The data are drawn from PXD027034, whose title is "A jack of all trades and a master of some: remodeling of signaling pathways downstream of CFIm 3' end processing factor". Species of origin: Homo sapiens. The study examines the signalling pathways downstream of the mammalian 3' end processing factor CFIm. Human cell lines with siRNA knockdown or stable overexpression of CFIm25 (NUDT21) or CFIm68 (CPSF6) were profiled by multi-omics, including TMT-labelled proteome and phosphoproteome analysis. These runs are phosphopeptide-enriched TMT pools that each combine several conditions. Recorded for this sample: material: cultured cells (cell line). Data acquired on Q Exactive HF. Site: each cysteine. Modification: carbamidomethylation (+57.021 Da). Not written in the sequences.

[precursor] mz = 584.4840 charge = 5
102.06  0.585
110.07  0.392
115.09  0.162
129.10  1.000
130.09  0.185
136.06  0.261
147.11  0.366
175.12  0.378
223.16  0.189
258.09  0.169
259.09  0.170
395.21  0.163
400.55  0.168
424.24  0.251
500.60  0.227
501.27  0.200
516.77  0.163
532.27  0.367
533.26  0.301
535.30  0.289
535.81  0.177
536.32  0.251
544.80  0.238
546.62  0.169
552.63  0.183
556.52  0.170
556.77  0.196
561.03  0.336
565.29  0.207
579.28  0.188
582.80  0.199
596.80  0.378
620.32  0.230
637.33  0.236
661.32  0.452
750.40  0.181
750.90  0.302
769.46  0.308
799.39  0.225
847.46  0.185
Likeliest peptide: no peptide assigned
Precursor neutral mass: 2917.384 Da